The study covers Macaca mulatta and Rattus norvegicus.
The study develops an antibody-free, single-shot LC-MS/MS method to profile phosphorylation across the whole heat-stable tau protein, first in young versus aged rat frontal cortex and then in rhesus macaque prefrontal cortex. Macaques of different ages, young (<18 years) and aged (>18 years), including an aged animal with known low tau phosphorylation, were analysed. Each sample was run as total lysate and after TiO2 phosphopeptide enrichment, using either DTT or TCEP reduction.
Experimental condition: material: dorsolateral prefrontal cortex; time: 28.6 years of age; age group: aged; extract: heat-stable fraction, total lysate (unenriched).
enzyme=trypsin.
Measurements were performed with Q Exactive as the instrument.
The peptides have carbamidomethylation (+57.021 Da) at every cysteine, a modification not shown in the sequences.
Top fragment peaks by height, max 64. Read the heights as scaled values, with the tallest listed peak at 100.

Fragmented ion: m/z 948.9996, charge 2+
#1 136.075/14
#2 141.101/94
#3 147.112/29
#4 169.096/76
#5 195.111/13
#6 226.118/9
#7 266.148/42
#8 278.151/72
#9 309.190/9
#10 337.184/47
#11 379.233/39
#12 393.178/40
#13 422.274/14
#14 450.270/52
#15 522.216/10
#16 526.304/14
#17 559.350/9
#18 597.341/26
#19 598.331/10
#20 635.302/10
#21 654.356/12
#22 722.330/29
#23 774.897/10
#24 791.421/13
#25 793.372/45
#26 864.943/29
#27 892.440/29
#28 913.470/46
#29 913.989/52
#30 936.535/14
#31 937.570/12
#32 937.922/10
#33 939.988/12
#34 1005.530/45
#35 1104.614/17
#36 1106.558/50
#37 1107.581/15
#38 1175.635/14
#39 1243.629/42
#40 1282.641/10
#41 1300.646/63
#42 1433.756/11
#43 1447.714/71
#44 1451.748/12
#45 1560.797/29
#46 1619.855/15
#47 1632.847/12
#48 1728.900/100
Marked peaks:
147.112: y1 +K
278.151: y2 +M
393.178: y3 +D
522.216: y4 +E
635.302: y5 +L
722.330: y6 +S
793.372: y7 +A
892.440: y8 +V
1005.530: y9 +L
1106.558: y10 +T
1243.629: y11 +H
1300.646: y12 +G
1447.714: y13 +F
1560.797: y14 +L
1728.900: y16 +PA
864.943: y16++
913.470: y17++ +P
169.096: b2 +AP
266.148: b3 +P
337.184: b4 +A
450.270: b5 +L
597.341: b6 +F
654.356: b7 +G
791.421: b8 +H
1104.614: b11 +TLV
1175.635: b12 +A
1619.855: b16
1282.641: y12-H2O
141.101: a2
309.190: a4
422.274: a5
939.988: precursor-H2O++
195.111: int. PP
379.233: int. PPAL
Rank 1: APPALFGHTLVASLEDMK (very high, 99%)
Elemental formula: C86H137N21O25S; Precursor error: +1.6 ppm; Share of listed intensity explained: 86%; Residues the ladder does not order: none